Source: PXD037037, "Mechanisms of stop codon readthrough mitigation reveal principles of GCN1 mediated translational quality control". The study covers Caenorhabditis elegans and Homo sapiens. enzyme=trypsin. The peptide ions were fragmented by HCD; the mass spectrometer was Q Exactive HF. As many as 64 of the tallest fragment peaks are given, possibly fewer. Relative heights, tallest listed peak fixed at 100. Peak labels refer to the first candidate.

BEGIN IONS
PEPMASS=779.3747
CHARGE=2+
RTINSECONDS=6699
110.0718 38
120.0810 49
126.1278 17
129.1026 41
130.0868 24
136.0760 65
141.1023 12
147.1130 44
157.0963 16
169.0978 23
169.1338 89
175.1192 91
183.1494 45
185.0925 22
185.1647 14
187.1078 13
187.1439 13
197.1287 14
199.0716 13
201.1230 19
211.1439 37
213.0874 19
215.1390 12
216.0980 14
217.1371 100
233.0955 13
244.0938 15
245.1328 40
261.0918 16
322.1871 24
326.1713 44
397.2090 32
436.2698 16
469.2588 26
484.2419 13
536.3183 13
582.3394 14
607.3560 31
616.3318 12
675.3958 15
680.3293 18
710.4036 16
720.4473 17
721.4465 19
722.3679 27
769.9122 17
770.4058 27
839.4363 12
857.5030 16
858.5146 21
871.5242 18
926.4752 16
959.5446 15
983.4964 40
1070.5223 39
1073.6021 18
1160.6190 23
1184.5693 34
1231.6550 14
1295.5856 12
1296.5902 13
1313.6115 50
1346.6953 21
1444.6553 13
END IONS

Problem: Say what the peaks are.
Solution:
| m/z | ion |
|---|---|
| 175.12 | y1 +R |
| 322.19 | y2 +F |
| 469.26 | y3 +F |
| 582.34 | y4 +L |
| 710.40 | y5 +Q |
| 839.44 | y6 +E |
| 926.48 | y7 +S |
| 983.50 | y8 +G |
| 1070.52 | y9 +S |
| 1184.57 | y10 +N |
| 1313.61 | y11 +E |
| 1444.66 | y12 +M |
| 245.13 | b2 +IM |
| 1296.59 | y11-NH3 |
| 217.14 | a2 |
| 120.08 | imm. F |

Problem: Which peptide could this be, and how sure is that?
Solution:
1. IMENSGSEQLFFR, probability 99%

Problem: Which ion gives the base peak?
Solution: The ion a2 accounts for m/z 217.1371: the first 2 residues (IM), charge 1+, minus CO.

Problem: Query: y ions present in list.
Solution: y1, y2, y3, y4, y5, y6, y7, y8, y9, y10, y11 and y12.

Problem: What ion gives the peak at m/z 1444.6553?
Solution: For m/z 1444.6553, the assignment is y12: the last 12 residues (MENSGSEQLFFR), charge 1+.